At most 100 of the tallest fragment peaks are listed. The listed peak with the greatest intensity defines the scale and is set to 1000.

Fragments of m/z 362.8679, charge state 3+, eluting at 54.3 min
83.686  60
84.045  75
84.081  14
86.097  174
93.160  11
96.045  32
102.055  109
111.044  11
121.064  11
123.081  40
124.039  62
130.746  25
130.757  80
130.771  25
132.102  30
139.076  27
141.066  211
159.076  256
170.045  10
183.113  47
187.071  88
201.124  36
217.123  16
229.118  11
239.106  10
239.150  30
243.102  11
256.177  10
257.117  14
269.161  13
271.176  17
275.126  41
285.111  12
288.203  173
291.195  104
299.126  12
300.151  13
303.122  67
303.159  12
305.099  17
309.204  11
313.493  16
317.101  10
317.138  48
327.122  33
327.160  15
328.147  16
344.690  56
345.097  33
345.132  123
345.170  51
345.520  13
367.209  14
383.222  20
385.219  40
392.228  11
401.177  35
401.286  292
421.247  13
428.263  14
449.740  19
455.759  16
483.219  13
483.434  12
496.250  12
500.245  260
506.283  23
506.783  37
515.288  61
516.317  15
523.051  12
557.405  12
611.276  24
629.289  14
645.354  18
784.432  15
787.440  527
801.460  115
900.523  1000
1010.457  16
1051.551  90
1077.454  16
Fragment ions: 132.102 y1 +L; 288.203 y2 +R; 401.286 y3 +L; 516.317 y4 +D; 645.354 y5 +E; 801.460 y6 +R; 900.523 y7 +V; 515.288 y8^2 +E; 187.071 b2 +GE; 271.176 y2-NH3; 784.432 y6-NH3; 392.228 y6-H2O^2; 506.283 y8-H2O^2; 506.783 y8-NH3^2; 159.076 a2; 201.124 int(EV-CO); 229.118 int(EV); 256.177 int(VR); 367.209 int(EVR-H2O); 385.219 int(EVR); 401.177 int(RED); 500.245 int(VRED); 84.045 E-H2O immonium; 86.097 L/I immonium; 102.055 E immonium
Possible peptides:
1. GEVREDLRL (confidence 0.99)
Chemical formula: C45H79N15O16; Theoretical neutral mass: 1085.5829 Da; Intensity explained: 56%; Backbone bonds with an ion: 8 of 8; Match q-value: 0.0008; Organism: Homo sapiens

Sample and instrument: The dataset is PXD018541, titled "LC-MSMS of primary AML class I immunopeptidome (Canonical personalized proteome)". The specimen is from Homo sapiens. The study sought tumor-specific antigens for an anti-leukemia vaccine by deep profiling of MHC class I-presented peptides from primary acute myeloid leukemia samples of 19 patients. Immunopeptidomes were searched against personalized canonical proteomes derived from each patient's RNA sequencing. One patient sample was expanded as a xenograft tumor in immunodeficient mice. Recorded for this sample: material: leukemic blasts; clinical group: acute myeloid leukemia; extract: MHC class I peptides. Digestion enzyme: none used. Acquired on Q Exactive HF.